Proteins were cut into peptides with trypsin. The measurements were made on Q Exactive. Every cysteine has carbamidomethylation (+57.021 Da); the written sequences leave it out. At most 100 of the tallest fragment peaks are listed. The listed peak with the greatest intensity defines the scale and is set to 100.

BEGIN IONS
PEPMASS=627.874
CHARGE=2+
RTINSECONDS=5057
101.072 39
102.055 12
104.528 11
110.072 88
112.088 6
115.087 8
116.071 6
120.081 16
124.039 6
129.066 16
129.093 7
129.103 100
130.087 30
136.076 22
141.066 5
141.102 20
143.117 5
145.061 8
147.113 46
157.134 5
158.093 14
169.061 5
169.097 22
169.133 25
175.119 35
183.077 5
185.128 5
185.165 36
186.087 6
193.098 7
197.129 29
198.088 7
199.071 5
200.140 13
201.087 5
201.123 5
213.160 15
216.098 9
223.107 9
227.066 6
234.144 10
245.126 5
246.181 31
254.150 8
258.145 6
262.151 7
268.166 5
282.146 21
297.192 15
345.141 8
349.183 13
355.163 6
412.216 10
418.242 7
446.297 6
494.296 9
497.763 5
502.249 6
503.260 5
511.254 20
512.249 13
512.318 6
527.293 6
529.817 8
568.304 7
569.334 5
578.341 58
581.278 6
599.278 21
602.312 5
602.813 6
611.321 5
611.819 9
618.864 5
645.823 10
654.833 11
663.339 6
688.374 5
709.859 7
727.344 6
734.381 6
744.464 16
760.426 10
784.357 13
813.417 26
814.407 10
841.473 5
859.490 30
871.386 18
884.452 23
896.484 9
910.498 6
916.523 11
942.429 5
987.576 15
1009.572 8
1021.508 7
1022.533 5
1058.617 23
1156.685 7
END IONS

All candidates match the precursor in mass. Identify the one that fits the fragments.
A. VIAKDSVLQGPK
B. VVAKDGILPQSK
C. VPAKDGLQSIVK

Option C, VPAKDGLQSIVK. Count the b and y ions that match: 3 for A, 3 for B and 15 for C.

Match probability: 0.99
Interpreted peaks: imm(Q) 101.072, y1-H2O 129.103, y1-NH3 130.087, y1 147.113, a2 169.133, b2 197.129, y2 246.181, b3 268.166, internal PAK 297.192, internal PAKD 412.216, y4 446.297, y9 2+ 494.296, y10 2+ 529.817, b6 568.304, y11-H2O 2+ 569.334, y11 2+ 578.341, prec-H2O 2+ 618.864, y7 744.464, y8-H2O 841.473, y8 859.490, b9 896.484, y9 987.576, b10 1009.572, y10 1058.617
Another precursor seems to contribute: RLLEGEDAHLSSQQASGQSYSSR, 4+, precursor 627.30. Ions: y1 175.119, y2 262.151, y3 349.183, y4 512.249, b4 512.318, y5 599.278, y7 784.357, y8 871.386, b8 884.452, y9 942.429, b9 1021.508